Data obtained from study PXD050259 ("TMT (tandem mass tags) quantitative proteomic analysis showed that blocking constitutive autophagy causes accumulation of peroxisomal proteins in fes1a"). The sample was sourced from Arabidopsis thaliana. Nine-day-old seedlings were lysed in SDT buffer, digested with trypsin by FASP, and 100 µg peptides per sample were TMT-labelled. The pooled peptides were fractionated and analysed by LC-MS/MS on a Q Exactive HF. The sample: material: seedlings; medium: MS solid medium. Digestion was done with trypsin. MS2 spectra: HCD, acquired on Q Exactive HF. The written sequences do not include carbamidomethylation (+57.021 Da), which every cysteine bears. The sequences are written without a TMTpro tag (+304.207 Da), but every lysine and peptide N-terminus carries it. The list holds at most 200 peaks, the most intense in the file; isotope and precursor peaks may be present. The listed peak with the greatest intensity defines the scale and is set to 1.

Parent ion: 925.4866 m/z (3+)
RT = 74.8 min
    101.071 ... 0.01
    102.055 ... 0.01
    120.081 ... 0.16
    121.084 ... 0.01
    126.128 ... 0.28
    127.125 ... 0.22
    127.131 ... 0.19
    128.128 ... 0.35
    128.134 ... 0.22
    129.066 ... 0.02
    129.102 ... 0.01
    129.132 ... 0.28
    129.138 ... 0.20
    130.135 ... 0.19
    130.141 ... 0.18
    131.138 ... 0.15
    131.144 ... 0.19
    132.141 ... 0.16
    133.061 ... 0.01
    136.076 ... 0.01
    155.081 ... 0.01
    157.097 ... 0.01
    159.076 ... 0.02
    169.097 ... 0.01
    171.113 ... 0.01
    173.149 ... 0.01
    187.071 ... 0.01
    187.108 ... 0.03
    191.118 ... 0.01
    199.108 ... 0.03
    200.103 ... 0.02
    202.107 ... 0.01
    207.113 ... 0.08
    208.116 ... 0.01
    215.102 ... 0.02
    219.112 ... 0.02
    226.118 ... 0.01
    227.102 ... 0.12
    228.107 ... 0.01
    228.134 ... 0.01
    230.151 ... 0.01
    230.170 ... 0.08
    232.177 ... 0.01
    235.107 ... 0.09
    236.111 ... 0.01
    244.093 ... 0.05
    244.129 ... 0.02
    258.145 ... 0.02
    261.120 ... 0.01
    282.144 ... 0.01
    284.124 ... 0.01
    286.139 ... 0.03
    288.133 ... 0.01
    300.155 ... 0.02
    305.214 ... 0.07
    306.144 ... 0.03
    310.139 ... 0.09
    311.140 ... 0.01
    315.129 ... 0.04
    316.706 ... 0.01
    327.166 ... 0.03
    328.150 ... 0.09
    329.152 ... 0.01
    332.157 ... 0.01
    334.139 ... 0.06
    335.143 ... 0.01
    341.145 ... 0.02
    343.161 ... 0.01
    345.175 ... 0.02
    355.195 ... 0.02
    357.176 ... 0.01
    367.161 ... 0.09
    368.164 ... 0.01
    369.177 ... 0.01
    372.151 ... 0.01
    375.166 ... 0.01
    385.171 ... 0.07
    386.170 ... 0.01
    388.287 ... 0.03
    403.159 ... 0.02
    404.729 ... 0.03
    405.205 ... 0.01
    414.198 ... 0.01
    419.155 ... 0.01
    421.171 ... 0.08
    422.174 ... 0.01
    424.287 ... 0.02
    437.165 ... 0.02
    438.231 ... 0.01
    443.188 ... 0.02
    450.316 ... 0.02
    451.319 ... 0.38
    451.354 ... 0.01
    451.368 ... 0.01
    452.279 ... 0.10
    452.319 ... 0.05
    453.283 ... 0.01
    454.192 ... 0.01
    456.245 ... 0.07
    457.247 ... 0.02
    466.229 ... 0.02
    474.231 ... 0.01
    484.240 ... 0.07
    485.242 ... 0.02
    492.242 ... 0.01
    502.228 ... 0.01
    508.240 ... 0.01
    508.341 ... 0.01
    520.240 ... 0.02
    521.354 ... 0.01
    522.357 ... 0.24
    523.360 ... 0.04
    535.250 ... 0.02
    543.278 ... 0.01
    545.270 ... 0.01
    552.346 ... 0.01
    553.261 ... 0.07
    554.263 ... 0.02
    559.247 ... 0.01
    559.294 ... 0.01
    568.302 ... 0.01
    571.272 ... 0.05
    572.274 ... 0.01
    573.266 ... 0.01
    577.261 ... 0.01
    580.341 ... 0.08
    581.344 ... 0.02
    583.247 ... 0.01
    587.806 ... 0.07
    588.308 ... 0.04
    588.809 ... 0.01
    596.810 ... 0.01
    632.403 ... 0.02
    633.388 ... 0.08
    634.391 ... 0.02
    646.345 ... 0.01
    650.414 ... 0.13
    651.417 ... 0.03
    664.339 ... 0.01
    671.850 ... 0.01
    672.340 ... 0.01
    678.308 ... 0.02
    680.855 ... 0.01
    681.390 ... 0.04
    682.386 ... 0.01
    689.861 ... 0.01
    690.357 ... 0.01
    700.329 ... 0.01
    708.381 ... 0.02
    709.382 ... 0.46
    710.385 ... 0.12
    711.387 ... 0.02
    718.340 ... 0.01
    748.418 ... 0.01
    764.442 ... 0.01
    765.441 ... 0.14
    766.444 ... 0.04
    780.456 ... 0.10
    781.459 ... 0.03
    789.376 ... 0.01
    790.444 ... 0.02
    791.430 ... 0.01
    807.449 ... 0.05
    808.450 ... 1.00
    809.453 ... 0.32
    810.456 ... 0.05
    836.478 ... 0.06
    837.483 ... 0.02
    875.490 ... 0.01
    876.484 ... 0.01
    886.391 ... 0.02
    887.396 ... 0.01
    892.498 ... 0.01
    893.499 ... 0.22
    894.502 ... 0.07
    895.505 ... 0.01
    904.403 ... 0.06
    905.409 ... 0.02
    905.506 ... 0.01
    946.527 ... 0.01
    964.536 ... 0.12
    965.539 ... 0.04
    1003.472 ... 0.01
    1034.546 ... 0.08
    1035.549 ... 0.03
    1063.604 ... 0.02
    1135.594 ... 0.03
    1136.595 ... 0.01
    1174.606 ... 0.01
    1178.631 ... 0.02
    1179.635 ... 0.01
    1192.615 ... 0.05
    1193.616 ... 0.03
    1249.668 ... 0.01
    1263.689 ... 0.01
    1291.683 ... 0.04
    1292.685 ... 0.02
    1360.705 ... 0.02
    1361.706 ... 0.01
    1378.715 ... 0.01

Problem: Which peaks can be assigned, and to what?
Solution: 451.319: y1 +K, 522.357: y2 +A, 650.414: y3 +Q, 765.441: y4 +D, 836.478: y5 +A, 893.499: y6 +G, 964.536: y7 +A, 1063.604: y8 +V, 1178.631: y9 +D, 1249.668: y10 +A, 452.279: b1 +F, 580.341: b2 +Q, 709.382: b3 +E, 808.450: b4 +V, 905.506: b5 +P, 1034.546: b6 +E, 1135.594: b7 +T, 1192.615: b8 +G, 1291.683: b9 +V, 1378.715: b10 +S, 632.403: y3-H2O, 633.388: y3-NH3, 748.418: y4-NH3, 875.490: y6-H2O, 946.527: y7-H2O, 689.861: y11-H2O++, 790.444: b4-H2O, 791.430: b4-NH3, 1174.606: b8-H2O, 1360.705: b10-H2O, 424.287: a1, 552.346: a2, 681.390: a3, 780.456: a4, 1263.689: a9, 129.066: internal-AG, 129.102: internal-GV-CO, 157.097: internal-GV, 159.076: internal-TG, 169.097: internal-VS-H2O, 171.113: internal-VA, 187.071: internal-AD, 187.108: internal-VS, 191.118: internal-FA-CO, 199.108: internal-PE-CO, 200.103: internal-QA, 207.113: internal-SF-CO, 215.102: internal-DV, 219.112: internal-FA, 226.118: internal-GVS-H2O, 227.102: internal-PE, 228.134: internal-VAG, 235.107: internal-SF, 244.093: internal-DQ, 244.129: internal-GVS, 258.145: internal-TGV, 286.139: internal-ADV, 288.133: internal-SFA-H2O, 306.144: internal-SFA, 310.139: internal-PET-H2O, 315.129: internal-ADQ, 328.150: internal-PET, 334.139: internal-FAD, 343.161: internal-DVAG, 345.175: internal-TGVS, 357.176: internal-QEV, 372.151: internal-GADQ, 385.171: internal-PETG, 421.171: internal-SFAD, 484.240: internal-PETGV, 571.272: internal-PETGVS, 101.071: immonium Q, 102.055: immonium E, 120.081: immonium F, 305.214: tag ion, 126.128: reporter ion, 127.125: reporter ion, 127.131: reporter ion, 128.128: reporter ion, 128.134: reporter ion, 129.132: reporter ion, 129.138: reporter ion, 130.135: reporter ion, 130.141: reporter ion, 131.138: reporter ion, 131.144: reporter ion, 132.141: reporter ion, 121.084: immonium F iso1, 208.116: internal-SF-CO iso1, 228.107: internal-PE iso1, 236.111: internal-SF iso1, 311.140: internal-PET-H2O iso1, 329.152: internal-PET iso1, 335.143: internal-FAD iso1, 422.174: internal-SFAD iso1, 453.283: b1 iso1, 485.242: internal-PETGV iso1, 523.360: y2 iso1, 572.274: internal-PETGVS iso1, 581.344: b2 iso1, 634.391: y3-NH3 iso1, 651.417: y3 iso1, 690.357: y11-H2O++ iso1, 710.385: b3 iso1, 711.387: b3 iso2, 766.444: y4 iso1, 781.459: a4 iso1, 809.453: b4 iso1, 810.456: b4 iso2, 837.483: y5 iso1, 894.502: y6 iso1, 895.505: y6 iso2, 965.539: y7 iso1, 1035.549: b6 iso1, 1136.595: b7 iso1, 1179.635: y9 iso1, 1193.616: b8 iso1, 1292.685: b9 iso1, 1361.706: b10-H2O iso1

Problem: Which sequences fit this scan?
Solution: FQEVPETGVSFADVAGADQAK, almost certain